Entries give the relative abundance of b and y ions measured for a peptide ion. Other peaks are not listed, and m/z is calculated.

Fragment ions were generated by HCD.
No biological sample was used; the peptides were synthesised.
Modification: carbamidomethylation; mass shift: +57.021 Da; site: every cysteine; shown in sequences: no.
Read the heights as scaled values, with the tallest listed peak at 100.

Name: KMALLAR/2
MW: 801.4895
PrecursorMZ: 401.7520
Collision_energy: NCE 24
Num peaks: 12
175.119 6 y1
246.156 3 y2
260.143 6 b2
331.180 2 b3
337.705 1 y6^2
359.240 9 y3
444.264 1 b4
472.324 14 y4
543.361 95 y5
557.348 1 b5
628.385 1 b6
674.402 100 y6

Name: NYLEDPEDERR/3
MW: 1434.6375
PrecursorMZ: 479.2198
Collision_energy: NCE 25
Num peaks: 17
166.114 1 y2^2
175.119 1 y1
230.635 4 y3^2
278.114 10 b2
288.148 2 y4^2
331.220 2 y2
391.198 5 b3
401.196 64 y6^2
458.710 13 y7^2
460.263 2 y3
520.240 1 b4
523.231 45 y8^2
575.290 1 y4
579.773 100 y9^2
635.267 1 b5
661.305 9 y10^2
801.385 1 y6

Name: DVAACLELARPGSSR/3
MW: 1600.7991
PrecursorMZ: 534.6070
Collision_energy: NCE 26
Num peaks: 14
175.119 1 y1
215.103 16 b2
286.140 8 b3
330.183 1 y6^2
357.177 2 b4
365.701 2 y7^2
422.243 2 y8^2
486.765 6 y9^2
503.257 3 y5
517.208 1 b5
543.307 9 y10^2
623.322 28 y11^2
658.841 37 y12^2
694.359 100 y13^2

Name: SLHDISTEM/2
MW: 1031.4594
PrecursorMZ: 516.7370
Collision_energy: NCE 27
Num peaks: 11
150.058 100 y1
201.123 3 b2
279.101 7 y2
338.182 8 b3
380.149 3 y3
442.211 6 b8^2
453.209 24 b4
566.293 43 b5
653.325 20 b6
754.373 20 b7
883.416 48 b8

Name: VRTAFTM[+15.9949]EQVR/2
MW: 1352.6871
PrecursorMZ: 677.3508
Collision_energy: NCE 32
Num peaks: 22
175.119 100 y1
256.177 37 b2
274.187 21 y2
357.224 13 b3
402.246 46 y3
428.262 4 b4
463.724 3 y7^2
476.731 6 b8^2
531.289 14 y4
540.761 8 b9^2
575.330 20 b5
627.817 15 y10^2
676.378 17 b6
678.324 5 y5
779.372 17 y6
823.413 12 b7
926.440 16 y7
952.456 16 b8
997.477 12 y8
1080.514 18 b9
1098.525 33 y9
1179.583 13 b10

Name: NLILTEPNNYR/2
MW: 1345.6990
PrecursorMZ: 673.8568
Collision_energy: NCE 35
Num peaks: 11
175.119 100 y1
228.134 84 b2
338.182 6 y2
341.218 56 b3
560.293 9 y9^2
663.321 68 y5
792.363 24 y6
893.411 61 y7
1006.495 73 y8
1009.531 9 b9
1119.579 25 y9

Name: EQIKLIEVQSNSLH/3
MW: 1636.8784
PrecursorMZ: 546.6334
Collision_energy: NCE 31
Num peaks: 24
156.077 100 y1
258.108 12 b2
269.161 17 y2
279.138 2 y5^2
343.167 6 y6^2
356.193 13 y3
371.193 5 b3
392.701 6 y7^2
427.753 2 b7^2
470.236 16 y4
477.287 3 b8^2
499.287 2 b4
557.268 92 y5
612.372 7 b5
634.354 7 y11^2
685.326 29 y6
690.896 8 y12^2
725.456 8 b6
784.395 18 y7
854.498 21 b7
913.437 9 y8
953.567 6 b8
1026.521 3 y9
1139.605 2 y10

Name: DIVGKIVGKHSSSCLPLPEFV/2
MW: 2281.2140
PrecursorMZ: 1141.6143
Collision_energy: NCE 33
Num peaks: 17
229.118 24 b2
265.155 27 y2
328.187 12 b3
385.208 4 b4
394.197 6 y3
491.250 100 y4
513.303 9 b5
604.334 4 y5
626.387 23 b6
701.387 22 y6
725.456 18 b7
734.882 8 b14^2
791.424 23 b15^2
839.951 19 b16^2
896.493 26 b17^2
1009.541 11 b19^2
1083.075 8 b20^2

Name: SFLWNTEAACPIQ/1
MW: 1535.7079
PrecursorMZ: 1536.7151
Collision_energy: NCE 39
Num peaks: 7
147.076 47 y1
235.108 100 b2
260.160 22 y2
348.192 49 b3
357.213 40 y3
517.244 22 y4
534.271 20 b4